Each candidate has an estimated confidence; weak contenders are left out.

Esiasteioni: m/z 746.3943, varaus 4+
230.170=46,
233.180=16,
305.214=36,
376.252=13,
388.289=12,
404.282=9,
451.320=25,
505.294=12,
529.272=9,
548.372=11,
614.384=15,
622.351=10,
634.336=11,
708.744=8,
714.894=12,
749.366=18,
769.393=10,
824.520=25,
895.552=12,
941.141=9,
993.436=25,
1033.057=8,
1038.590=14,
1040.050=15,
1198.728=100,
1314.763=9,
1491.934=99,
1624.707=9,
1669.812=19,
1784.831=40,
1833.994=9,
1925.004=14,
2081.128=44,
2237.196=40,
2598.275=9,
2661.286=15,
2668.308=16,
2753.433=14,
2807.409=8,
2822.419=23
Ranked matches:
1. [TMTpro]-AEEDEDK[TMTpro]EDDFRAPLYK[TMTpro] (prob. 0.99)
Mods: a TMTpro tag on the N-terminus, a TMTpro tag on K7 and a TMTpro tag on K17; Formula: C113[13C]21H207N25[15N]6O44; Monoisotopic mass: 2981.5440 Da; Share of listed intensity explained: 43%; Bond coverage: 12 of 16; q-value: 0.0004; Protein: Palmitoyltransferase ZDHHC5 (Zdhhc5, Q8VDZ4); Taxon: Mus musculus; Order not fixed by the main ion series: E5-D6, K7-E8, F11-R12, P14-L15
Assignments:
- 1198.728: y7
- 1784.831: b10
- 305.214: whole tag
- 824.520: y4
- 993.436: b6
- 451.320: y1
- 1669.812: b9
- 749.366: b4
- 614.384: y2
- 376.252: b1
- 505.294: b2
- 714.894: y9^2+
- 895.552: y5
- 634.336: b3

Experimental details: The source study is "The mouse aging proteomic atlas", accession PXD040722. The sample is from Mus musculus. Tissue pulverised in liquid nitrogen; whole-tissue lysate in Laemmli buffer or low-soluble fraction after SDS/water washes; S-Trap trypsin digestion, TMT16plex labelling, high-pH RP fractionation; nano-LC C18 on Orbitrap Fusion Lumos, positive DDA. The digest was prepared with trypsin. Spectrometer: Orbitrap Fusion Lumos.